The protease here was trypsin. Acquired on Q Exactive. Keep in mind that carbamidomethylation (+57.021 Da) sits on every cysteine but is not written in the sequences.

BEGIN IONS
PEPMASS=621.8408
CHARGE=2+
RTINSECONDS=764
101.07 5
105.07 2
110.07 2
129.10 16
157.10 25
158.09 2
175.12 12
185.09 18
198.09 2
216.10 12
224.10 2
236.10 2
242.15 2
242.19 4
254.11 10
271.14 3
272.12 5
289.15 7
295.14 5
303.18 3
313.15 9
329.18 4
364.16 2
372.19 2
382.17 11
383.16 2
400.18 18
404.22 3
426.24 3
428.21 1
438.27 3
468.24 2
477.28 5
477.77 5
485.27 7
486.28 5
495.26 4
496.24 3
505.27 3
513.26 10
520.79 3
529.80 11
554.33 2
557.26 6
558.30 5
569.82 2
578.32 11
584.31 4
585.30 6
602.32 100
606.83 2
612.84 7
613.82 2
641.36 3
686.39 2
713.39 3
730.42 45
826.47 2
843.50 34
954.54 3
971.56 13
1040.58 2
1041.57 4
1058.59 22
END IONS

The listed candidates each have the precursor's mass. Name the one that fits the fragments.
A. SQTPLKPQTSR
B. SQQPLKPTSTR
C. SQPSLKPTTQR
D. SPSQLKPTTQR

D
The b and y ion matches total 3 for A, 3 for B, 13 for C and 17 for D.

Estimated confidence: 0.99
Fragment annotation: {"imm(Q)": 101.07, "a2": 157.10, "y1-17": 158.09, "y1": 175.12, "b2": 185.09, "internal SQ-18": 198.09, "internal SQ": 216.10, "internal QL": 242.15, "internal LK": 242.19, "b3-18": 254.11, "b3": 272.12, "internal PSQ-18": 295.14, "y2": 303.18, "internal PSQ": 313.15, "internal SQL": 329.18, "a4": 372.19, "b4-18": 382.17, "b4-17": 383.16, "b4": 400.18, "y3": 404.22, "internal PSQL": 426.24, "internal PTTQ": 428.21, "y8-18(2+)": 477.28, "y8-17(2+)": 477.77, "a5": 485.27, "y8(2+)": 486.28, "b5-18": 495.26, "b5-17": 496.24, "y4": 505.27, "b5": 513.26, "y9-18(2+)": 520.79, "y9(2+)": 529.80, "internal PSQLK": 554.33, "y10-17(2+)": 569.82, "y10(2+)": 578.32, "y5-18": 584.31, "y5-17": 585.30, "y5": 602.32, "prec-18(2+)": 612.84, "b6": 641.36, "y6-17": 713.39, "y6": 730.42, "y7-17": 826.47, "y7": 843.50, "y8-17": 954.54, "y8": 971.56, "y9-18": 1040.58, "y9-17": 1041.57, "y9": 1058.59}